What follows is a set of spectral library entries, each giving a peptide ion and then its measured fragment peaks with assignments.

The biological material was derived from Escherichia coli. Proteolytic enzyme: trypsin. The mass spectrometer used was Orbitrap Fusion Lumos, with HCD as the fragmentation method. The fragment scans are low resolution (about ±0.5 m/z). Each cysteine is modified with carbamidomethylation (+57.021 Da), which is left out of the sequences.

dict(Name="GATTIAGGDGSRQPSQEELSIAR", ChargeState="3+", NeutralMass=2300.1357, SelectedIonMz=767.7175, peaks=[(129.10,8,"b2"),(130.19,4),(147.16,5),(157.13,4),(175.19,11,"y1"),(185.18,26),(186.10,6),(187.11,7),(197.12,4),(199.20,5),(212.27,6),(213.21,7),(215.19,7),(216.10,9),(230.17,5,"b3"),(244.12,3),(246.23,9,"y2"),(286.25,4),(295.16,16),(296.17,4),(298.15,4),(313.17,20,"b4-H2O"),(314.11,3),(330.18,4),(331.13,5,"b4"),(366.26,4),(384.23,4),(408.24,4),(426.21,7,"b5-H2O"),(446.31,3,"y4"),(462.27,5),(559.31,6,"y5"),(601.26,4),(672.64,4),(688.42,4,"y6"),(708.52,7),(731.33,4),(758.64,4),(763.54,3),(772.00,7),(773.09,4),(779.32,25,"y14²⁺"),(779.99,32),(829.67,7),(830.50,7),(865.30,7),(866.05,6),(879.64,6),(884.64,5),(885.59,6),(894.16,58,"y17²⁺"),(895.10,17),(920.71,9,"y18-H2O²⁺"),(921.53,5),(929.64,100,"y18²⁺"),(930.54,31),(936.72,4),(986.15,20,"y19²⁺"),(987.02,10),(1036.68,9,"y20²⁺"),(1044.51,4,"b12"),(1129.55,10,"y10"),(1130.53,7,"y10 M+1"),(1131.52,4)])
Assignment confidence: 99%